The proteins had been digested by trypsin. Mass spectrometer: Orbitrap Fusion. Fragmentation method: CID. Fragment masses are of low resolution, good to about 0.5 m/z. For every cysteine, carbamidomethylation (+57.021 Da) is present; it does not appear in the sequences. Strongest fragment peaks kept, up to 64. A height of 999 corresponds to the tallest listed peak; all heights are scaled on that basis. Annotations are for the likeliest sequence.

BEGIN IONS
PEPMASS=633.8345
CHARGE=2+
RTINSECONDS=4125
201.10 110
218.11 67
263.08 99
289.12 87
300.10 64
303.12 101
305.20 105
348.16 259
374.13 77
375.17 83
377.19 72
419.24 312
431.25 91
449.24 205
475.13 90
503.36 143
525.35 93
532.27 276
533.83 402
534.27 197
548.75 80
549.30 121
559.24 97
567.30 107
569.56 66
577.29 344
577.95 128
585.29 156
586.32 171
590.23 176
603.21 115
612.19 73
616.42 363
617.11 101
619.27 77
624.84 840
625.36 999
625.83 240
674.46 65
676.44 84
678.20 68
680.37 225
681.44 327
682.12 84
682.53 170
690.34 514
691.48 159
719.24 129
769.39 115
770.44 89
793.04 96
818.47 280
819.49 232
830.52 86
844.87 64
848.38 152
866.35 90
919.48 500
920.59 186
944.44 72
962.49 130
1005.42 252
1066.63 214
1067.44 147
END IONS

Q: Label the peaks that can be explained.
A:
y2 +AK: 218.11
y3 +S: 305.20
y4 +N: 419.24
y5 +L: 532.27
y6 +A: 603.21
y7 +S: 690.34
y8 +Q: 818.47
y9 +T: 919.48
y10 +F: 1066.63
y10^2+: 533.83
b2 +SL: 201.10
b3 +F: 348.16
b4 +T: 449.24
b5 +Q: 577.29
b8 +SAL: 848.38
b9 +N: 962.49
y6-H2O: 585.29
y6-NH3: 586.32
b4-H2O: 431.25
b5-H2O: 559.24
b8-H2O: 830.52
b9-H2O: 944.44
a5: 549.30
parent-H2O^2+: 624.84
y7 M+1: 691.48
y9 M+1: 920.59
y10 M+1: 1067.44

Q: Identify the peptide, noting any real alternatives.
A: SLFTQSALNSAK
P(correct): 99%

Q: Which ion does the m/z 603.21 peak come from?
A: m/z 603.21 is y6: the last 6 residues (ALNSAK), charge 1+.

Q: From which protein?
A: Uncharacterized protein (AB1Y20_017064, A0AB34IC92), residues 919 to 930.